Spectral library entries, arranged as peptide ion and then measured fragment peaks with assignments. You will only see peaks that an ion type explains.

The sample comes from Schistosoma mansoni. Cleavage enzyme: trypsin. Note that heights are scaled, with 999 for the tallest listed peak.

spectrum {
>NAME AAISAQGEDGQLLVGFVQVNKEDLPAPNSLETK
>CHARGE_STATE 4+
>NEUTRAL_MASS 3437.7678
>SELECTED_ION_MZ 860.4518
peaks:
• 248.1603 → 72 <y2>;
• 256.1653 → 42 <b3>;
• 281.1243 → 20 <internal PNS-H2O>;
• 283.1403 → 55 <internal APN>;
• 299.1352 → 36 <internal PNS>;
• 301.1139 → 22 <internal DGQ>;
• 304.1656 → 38 <internal VGF>;
• 325.1872 → 29 <b4-H2O>;
• 343.1977 → 28 <b4>;
• 359.1931 → 39 <y3-H2O>;
• 375.2030 → 20 <internal FVQ>;
• 377.2029 → 29 <y3>;
• 394.7109 → 29 <y7++>;
• 414.2348 → 20 <b5>;
• 487.2154 → 43 <internal NKED>;
• 490.2873 → 22 <y4>;
• 541.2628 → 45 <internal PNSLE>;
• 542.2977 → 53 <b6>;
• 577.3197 → 50 <y5>;
• 691.3613 → 43 <y6>;
• 770.4047 → 46 <y7-H2O>;
• 788.4150 → 736 <y7>;
• 843.3835 → 19 <b9>;
• 938.4914 → 43 <y9-H2O>;
• 956.5048 → 999 <y9>;
• 1010.4513 → 50 <b11-H2O>;
• 1028.4639 → 284 <b11>;
• 1069.5862 → 106 <y10>;
• 1123.5339 → 85 <b12-H2O>;
• 1141.5474 → 264 <b12>;
• 1184.6163 → 49 <y11>;
• 1254.6248 → 48 <b13>;
• 1313.6470 → 38 <y12>;
• 1555.7920 → 90 <y14>;
• 1557.7815 → 31 <b16>;
• 1654.8531 → 65 <y15>;
• 1764.8956 → 18 <y16-H2O>;
• 2086.0767 → 148 <y19>;
• 2185.1458 → 90 <y20>
}
P(correct): 99%

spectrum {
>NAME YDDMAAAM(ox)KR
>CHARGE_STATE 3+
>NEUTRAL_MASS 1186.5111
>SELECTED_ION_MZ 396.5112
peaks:
• 84.0813 → 107 <immonium K-NH3>;
• 88.0396 → 26 <immonium D>;
• 104.0534 → 215 <immonium M>;
• 136.0759 → 999 <immonium Y>;
• 175.0900 → 29 <internal MA-CO>;
• 175.1190 → 108 <y1>;
• 203.0665 → 22 <internal DD-CO>;
• 203.0848 → 13 <internal MA>;
• 219.0798 → 79 <internal AM(ox)>;
• 231.0613 → 86 <internal DD>;
• 247.0748 → 52 <internal DM>;
• 251.1025 → 51 <a2>;
• 279.0982 → 15 <b2>;
• 303.2136 → 13 <y2>;
• 318.1118 → 26 <internal DMA>;
• 362.1019 → 45 <internal DDM>;
• 386.2515 → 25 <y3-CH4SO>;
• 394.1257 → 39 <b3>;
• 450.2507 → 16 <y3>;
• 457.2873 → 97 <y4-CH4SO>;
• 521.2872 → 106 <y4>;
• 528.3254 → 243 <y5-CH4SO>;
• 592.3240 → 193 <y5>;
• 599.3617 → 293 <y6-CH4SO>;
• 663.3612 → 199 <y6>;
• 730.4022 → 54 <y7-CH4SO>;
• 794.3985 → 40 <y7>
}
P(correct): 99%